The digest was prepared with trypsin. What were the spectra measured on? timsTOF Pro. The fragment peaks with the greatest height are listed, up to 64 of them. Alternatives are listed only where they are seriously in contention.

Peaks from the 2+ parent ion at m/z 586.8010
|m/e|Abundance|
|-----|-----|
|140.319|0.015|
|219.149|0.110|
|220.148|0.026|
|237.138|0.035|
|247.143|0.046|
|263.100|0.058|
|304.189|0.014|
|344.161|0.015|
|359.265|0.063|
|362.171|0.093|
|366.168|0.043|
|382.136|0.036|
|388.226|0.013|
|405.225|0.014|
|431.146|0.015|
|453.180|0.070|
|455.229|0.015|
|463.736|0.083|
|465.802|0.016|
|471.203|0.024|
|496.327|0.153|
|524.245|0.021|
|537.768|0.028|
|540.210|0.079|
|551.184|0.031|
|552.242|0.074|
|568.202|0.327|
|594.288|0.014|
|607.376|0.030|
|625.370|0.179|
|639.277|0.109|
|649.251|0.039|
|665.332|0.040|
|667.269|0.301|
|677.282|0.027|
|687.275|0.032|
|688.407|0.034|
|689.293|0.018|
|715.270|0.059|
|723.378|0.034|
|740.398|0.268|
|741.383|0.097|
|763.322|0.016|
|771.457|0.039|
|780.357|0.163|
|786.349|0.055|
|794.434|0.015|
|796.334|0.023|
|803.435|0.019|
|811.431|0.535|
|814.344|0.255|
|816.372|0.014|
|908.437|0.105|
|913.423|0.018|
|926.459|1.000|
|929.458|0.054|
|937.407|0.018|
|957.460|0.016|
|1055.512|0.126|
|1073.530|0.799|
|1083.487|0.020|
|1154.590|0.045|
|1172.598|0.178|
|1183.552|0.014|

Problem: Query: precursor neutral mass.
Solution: The calculation (m/z − 1.00728) × 2 returns 1171.587 Da.

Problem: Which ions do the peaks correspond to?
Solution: 926.459: y(8), 1073.530: y(9), 811.431: y(7), 740.398: y(6), 814.344: b(7), 625.370: y(5), 1172.598: precursor, 496.327: y(4), 1055.512: y(9)-H2O, 219.149: a(2), 908.437: y(8)-H2O, 362.171: b(3), 463.736: y(8)²⁺, 359.265: y(3), 786.349: a(7), 247.143: b(2), 382.136: internal DEH, 237.138: internal HV, 723.378: y(6)-NH3, 677.282: b(6), 796.334: b(7)-H2O, 913.423: b(8), 431.146: internal DADE, 344.161: b(3)-H2O, 455.229: y(8)-NH3²⁺, 304.189: y(5)-H2O²⁺

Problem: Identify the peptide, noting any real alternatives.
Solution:
#1 VFDADEHVLK (confidence 0.99)

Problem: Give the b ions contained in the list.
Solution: b2, b3, b6, b7 and b8.